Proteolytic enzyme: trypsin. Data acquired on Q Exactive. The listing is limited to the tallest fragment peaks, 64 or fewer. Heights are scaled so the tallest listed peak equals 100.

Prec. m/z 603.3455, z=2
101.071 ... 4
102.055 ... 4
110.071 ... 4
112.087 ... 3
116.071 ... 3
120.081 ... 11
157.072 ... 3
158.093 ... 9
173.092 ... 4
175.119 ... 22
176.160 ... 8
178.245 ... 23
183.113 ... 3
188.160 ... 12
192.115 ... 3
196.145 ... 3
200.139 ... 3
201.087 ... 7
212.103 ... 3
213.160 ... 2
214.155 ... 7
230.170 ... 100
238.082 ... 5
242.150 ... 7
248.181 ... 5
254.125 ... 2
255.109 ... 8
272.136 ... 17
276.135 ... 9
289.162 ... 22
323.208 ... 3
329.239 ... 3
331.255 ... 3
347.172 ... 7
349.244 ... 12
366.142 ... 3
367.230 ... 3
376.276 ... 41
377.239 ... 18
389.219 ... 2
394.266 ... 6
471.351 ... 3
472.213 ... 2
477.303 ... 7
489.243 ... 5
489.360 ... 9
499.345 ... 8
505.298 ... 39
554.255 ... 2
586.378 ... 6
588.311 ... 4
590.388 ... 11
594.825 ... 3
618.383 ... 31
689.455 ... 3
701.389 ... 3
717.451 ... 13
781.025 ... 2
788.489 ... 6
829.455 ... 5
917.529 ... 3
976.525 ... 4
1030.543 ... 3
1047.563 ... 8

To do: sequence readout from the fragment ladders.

Precursor neutral mass is 1204.676 Da (m/z 603.3455, charge state 2+).

y-ion series, C-terminus onward, starting at 19.018 (water plus a proton):
y1 175.119: +156.101 = R
y2 289.162: +114.043 = N
y4 489.243: +200.081 = a gap, perhaps A + E
y5 588.311: +99.068 = V
y6 701.389: +113.078 = L/I
y7 829.455: +128.066 = Q
Remainder from the last y ion to MH+: 376.23 = F with the terminal +229.16

Starting from a proton (1.007), the b series reads from the N-terminus:
b1 377.239: +376.232 = F with the terminal +229.16
b2 505.298: +128.059 = Q
b3 618.383: +113.085 = L/I
b4 717.451: +99.068 = V
b5 788.489: +71.038 = A
b6 917.529: +129.040 = E
From the final b ion to the full peptide (MH+, water subtracted): 270.14 = a gap, perhaps N + R

We match the spectrum to [TMT6plex]-FQLVAENR, calculated mass 1204.677 Da. Caveat: nothing in these steps tells L from I.

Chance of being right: 99%
Labelled peaks: tag ion = 230.17; b2 = 505.30; b3 = 618.38; y2 = 289.16; y1 = 175.12; b1 = 377.24; y2-NH3 = 272.14; b4 = 717.45; a1 = 349.24; imm(F) = 120.08; a3 = 590.39; y1-NH3 = 158.09; a2 = 477.30; internal QL = 242.15; internal AE = 201.09; internal QL-CO = 214.16; b5 = 788.49; y4 = 489.24; y7 = 829.46; imm(Q) = 101.07; y5 = 588.31; imm(E) = 102.06; internal AE-CO = 173.09; imm(R-NH3) = 112.09; b6 = 917.53; y6 = 701.39; a4 = 689.46; internal LV = 213.16; y4-NH3 = 472.21